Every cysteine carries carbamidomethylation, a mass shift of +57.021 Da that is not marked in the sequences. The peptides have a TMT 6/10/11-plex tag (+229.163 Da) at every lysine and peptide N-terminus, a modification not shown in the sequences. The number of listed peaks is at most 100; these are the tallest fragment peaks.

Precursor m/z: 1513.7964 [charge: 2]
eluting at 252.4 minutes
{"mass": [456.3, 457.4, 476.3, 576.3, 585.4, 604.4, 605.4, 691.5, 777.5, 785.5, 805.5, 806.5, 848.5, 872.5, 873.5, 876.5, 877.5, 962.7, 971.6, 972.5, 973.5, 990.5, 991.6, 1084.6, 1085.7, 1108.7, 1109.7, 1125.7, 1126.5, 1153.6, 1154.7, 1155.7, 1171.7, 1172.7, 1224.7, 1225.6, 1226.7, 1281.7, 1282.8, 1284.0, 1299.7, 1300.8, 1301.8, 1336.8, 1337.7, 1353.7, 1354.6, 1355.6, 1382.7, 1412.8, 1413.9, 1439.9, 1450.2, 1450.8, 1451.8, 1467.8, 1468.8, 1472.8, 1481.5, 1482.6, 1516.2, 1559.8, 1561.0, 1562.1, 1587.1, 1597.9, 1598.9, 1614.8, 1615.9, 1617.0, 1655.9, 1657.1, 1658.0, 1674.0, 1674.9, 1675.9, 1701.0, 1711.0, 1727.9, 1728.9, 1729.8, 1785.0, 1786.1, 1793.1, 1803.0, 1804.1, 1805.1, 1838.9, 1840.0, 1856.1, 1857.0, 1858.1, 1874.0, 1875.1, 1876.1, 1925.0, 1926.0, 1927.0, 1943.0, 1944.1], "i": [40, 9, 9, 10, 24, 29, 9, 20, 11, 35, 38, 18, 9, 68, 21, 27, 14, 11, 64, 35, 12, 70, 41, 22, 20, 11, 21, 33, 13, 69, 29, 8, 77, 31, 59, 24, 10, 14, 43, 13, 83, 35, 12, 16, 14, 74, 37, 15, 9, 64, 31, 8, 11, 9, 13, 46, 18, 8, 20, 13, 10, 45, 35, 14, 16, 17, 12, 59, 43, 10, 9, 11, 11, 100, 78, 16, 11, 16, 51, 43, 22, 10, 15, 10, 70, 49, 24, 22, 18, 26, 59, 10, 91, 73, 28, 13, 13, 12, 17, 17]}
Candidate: VFQSNANYAENFIQSIVSTVEPALR
Reliability: 99%
Competing matches: -
PTMs: only the fixed ones
Formula: C133[13C]4H213N34[15N]O42
Monoisotopic mass: 3025.5712 Da
Precursor neutral mass: 3025.578 Da
Order not fixed by the main ion series: V1-F2, T19-V20, P22-R25
What each peak is:
- y4, 456.3
- y4 M+1, 457.4
- b2, 476.3
- a3, 576.3
- y5, 585.4
- b3, 604.4
- b3 M+1, 605.4
- b4, 691.5
- a5, 777.5
- y7, 785.5
- b5, 805.5
- b5 M+1, 806.5
- a6, 848.5
- y8, 872.5
- y8 M+1, 873.5
- b6, 876.5
- b6 M+1, 877.5
- y9, 971.6
- y9 M+1, 972.5
- b7, 990.5
- b7 M+1, 991.6
- y10, 1084.6
- b8, 1153.6
- y11, 1171.7
- y11 M+1, 1172.7
- b9, 1224.7
- b9 M+1, 1225.6
- y12-H2O, 1281.7
- y12, 1299.7
- y12 M+1, 1300.8
- b10, 1353.7
- b10 M+1, 1354.6
- y13, 1412.8
- y13 M+1, 1413.9
- b11, 1467.8
- b11 M+1, 1468.8
- y14, 1559.8
- y14 M+1, 1561.0
- b12-NH3, 1597.9
- b12-NH3 M+1, 1598.9
- b12, 1614.8
- b12 M+1, 1615.9
- y15-H2O, 1655.9
- y15, 1674.0
- y15 M+1, 1674.9
- b13, 1727.9
- b13 M+1, 1728.9
- y16-H2O, 1785.0
- y16, 1803.0
- y16 M+1, 1804.1
- b14-NH3, 1838.9
- b14-NH3 M+1, 1840.0
- y17, 1874.0
- y17 M+1, 1875.1
- b15-H2O, 1925.0
- b15, 1943.0
- b15 M+1, 1944.1

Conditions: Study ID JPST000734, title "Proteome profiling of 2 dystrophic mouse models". The sample material stems from Mus musculus. Sample conditions: strain: C57BL/6 background; material: tibialis anterior muscle; health: mixed: healthy and Duchenne muscular dystrophy models; time: 16 weeks of age; multiplexed genotypes: wild type, mdx, mdx52 (3 mice each). The digest was prepared with trypsin. The mass spectrometer used was Q Exactive, with CID as the fragmentation method. Fragment masses are of low resolution, good to about 0.5 m/z.